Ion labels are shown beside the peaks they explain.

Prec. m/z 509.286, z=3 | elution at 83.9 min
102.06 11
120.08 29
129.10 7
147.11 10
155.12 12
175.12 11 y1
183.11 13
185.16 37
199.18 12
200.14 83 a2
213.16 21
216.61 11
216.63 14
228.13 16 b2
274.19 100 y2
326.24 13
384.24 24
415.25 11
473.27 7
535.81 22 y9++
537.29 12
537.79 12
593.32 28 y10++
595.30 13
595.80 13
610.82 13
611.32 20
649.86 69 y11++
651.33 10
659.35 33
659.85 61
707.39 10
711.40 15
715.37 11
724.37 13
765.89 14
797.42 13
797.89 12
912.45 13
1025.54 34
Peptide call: NILDVARQLNDVR
P(correct): 0.90
Modified residues: none
Elemental formula: C64H112N22O21
Cleavages seen: 5 of 12
Species: Mus musculus
Observed mass: 1524.836 Da

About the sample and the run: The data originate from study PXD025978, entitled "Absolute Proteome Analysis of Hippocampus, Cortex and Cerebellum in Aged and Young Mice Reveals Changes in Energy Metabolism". Organism(s): Mus musculus. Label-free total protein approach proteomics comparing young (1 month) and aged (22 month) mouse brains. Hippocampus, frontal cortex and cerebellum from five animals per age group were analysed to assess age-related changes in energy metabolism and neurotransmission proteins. Sample details: strain: C57BL/10J; extract: SDS lysate, MED FASP LysC and trypsin digest. The peptides result from digestion with trypsin. MS/MS on Q Exactive HF, fragmentation by HCD.